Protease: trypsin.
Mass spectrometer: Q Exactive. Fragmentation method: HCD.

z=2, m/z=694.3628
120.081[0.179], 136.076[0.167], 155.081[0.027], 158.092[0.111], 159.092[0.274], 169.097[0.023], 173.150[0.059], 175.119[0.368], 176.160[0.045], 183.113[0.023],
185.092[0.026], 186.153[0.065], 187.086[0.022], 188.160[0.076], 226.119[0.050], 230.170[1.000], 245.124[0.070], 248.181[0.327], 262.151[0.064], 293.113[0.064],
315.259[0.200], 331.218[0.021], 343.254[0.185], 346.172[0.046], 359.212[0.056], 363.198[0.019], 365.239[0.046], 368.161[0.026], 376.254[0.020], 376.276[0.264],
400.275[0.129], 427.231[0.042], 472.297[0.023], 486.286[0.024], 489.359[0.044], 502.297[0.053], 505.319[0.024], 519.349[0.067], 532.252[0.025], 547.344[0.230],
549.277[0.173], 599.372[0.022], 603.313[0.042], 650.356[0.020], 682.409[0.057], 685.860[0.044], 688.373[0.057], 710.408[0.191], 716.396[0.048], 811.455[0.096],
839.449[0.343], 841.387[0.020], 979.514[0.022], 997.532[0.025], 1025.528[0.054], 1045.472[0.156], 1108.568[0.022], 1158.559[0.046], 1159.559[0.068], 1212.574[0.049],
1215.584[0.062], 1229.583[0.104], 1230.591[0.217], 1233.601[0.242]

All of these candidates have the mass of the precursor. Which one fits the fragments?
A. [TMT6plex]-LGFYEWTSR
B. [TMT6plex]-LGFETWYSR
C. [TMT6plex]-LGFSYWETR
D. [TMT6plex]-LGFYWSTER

Choice A ([TMT6plex]-LGFYEWTSR).

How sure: secure, 99%
Peak labels:
immonium F: 120.081
immonium Y: 136.076
y1-NH3: 158.092
immonium W: 159.092
y1: 175.119
tag ion: 230.170
y2-NH3: 245.124
y2: 262.151
YE internal: 293.113
a1: 315.259
b1: 343.254
y3-NH3: 346.172
y3: 363.198
GFY internal: 368.161
b2: 400.275
a3: 519.349
y4-NH3: 532.252
b3: 547.344
y4: 549.277
a4: 682.409
b4: 710.408
a5: 811.455
b5: 839.449
y6: 841.387
a6: 997.532
b6: 1025.528
y8: 1045.472
b7-H2O: 1108.568